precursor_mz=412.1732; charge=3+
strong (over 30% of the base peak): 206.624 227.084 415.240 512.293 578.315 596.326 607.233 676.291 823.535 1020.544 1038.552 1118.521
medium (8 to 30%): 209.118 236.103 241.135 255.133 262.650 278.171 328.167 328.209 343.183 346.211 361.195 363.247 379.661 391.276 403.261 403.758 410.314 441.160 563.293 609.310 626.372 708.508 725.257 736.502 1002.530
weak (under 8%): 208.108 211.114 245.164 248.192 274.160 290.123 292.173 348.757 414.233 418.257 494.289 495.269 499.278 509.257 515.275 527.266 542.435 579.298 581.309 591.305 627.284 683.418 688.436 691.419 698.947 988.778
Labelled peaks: y2 328.209 | y3 415.240 | y4 512.293 | b2 292.173 | y4-H2O 494.289 | y4-NH3 495.269 | y5-H3PO4 581.309 | b2-H2O 274.160 | b3-H3PO4 361.195 | b3-H2O 441.160
Likeliest peptide: ER[Label:13C(6)]S[Phospho]PS[Phospho]PSFR[Label:13C(6)]
Confidence: firm, 99%
Next best: none in contention
Modifications: a heavy SILAC label on R2, phosphorylation on S3, phosphorylation on S5 and a heavy SILAC label on R9; Elemental formula: C33[13C]12H73N15O21P2; Precursor mass error: -0.4 ppm; Intensity explained: 20%; Species: Homo sapiens; Precursor neutral mass: 1233.498 Da; Residues whose order the peaks leave open: E1-R2, S3-S5, F8-R9

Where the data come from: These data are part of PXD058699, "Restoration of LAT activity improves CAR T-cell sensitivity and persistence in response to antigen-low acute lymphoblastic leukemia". The biological material was derived from Homo sapiens. SDS/TCEP lysis, SP3 digestion with Lys-C/trypsin, TiO2 then Fe-NTA phosphopeptide enrichment, high-pH C18 fractionation into 12 concatenated fractions; SILAC (light/medium/heavy) analysed on Q Exactive HF-X. For digestion, trypsin was used. These spectra were measured on Q Exactive HF-X. Fragment m/z values are singly charged equivalents where a charge could be assigned, and as recorded otherwise.